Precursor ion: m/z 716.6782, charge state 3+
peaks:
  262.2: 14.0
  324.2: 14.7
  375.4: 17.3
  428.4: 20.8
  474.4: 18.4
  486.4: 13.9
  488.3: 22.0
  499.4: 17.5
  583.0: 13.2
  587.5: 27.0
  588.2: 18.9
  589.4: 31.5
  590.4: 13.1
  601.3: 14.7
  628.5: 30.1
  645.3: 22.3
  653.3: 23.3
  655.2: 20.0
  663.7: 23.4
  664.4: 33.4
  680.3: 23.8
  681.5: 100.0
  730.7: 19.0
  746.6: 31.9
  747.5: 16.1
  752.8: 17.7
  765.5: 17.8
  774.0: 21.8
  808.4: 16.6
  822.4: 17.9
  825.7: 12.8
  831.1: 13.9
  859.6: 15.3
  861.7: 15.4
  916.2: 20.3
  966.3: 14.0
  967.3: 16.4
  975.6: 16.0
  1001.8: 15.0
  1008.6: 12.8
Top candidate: (cam)-ASGDKETPPAEGEGHEAPIAK (40%) / ASGDKE(cam)TPPAEGEGHEAPIAK (10%) / ASGD(cam)KETPPAEGEGHEAPIAK (5%) / ASGDKETPPAE(cam)GEGHEAPIAK (5%) / something unlisted (40%)
Same sequence; the site is what is uncertain.
Measured neutral mass: 2147.013 Da
Peaks accounted for, assuming the first:
- y4, 428.4
- a5, 488.3
- y5, 499.4
- y6, 628.5
- b6, 645.3
- y13^2+, 653.3
- b7, 746.6
- y7, 765.5
- y8, 822.4
- b16^2+, 825.7
- b19^2+, 966.3
- y19^2+, 967.3
- b20^2+ or y20-H2O^2+, 1001.8
- y10, 1008.6

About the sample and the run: Sampled organism(s): Homo sapiens. Conditions of this sample: strain: MDA-MB-231; material: cells; extract: avidin pulldown of biotinylated proteins. The sample was digested using trypsin. The experiment used LTQ Orbitrap Velos as its mass spectrometer. The fragment scans are low resolution (about ±0.5 m/z).